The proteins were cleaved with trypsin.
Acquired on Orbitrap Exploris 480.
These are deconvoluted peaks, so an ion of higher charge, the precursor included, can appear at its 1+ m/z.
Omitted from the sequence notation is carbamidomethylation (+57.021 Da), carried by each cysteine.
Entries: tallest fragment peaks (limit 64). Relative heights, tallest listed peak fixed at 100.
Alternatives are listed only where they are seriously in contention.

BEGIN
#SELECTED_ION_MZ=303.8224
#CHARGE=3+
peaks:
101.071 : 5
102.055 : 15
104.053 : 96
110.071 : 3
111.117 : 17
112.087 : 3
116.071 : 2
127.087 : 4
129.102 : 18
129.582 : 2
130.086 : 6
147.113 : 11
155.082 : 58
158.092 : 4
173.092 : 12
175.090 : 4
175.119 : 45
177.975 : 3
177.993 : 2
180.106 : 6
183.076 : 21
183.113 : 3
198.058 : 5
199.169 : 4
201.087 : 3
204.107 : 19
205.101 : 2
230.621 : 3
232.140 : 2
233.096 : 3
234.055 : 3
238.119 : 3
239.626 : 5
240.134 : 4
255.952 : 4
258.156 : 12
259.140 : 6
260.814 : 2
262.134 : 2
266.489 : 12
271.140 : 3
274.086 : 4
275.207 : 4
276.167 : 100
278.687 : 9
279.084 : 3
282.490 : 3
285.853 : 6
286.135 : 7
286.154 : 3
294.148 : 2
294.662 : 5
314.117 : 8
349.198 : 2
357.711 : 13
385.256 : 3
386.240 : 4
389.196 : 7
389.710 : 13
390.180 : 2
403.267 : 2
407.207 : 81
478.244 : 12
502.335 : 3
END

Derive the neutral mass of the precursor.
The calculation (m/z − 1.00728) × 3 returns 908.445 Da.

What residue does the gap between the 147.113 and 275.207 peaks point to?
Peak-to-peak difference 128.094; matches lysine (K), residue mass 128.095.

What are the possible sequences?
MM(+15.99)EVQKK
Posterior probability: 90%
Could also be: M(+15.99)MEVQKK (10%)
Localization is not certain.

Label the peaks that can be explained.
101.07 imm(Q) | 102.06 imm(E) | 104.05 imm(M) | 129.10 y1-H2O | 130.09 y1-NH3 | 147.11 y1 | 275.21 y2 | 279.08 b2 | 282.49 parent-CH4SO 3+ | 357.71 y6-CH4SO 2+ | 385.26 y3-H2O | 386.24 y3-NH3 | 389.71 y6 2+ | 403.27 y3 | 502.34 y4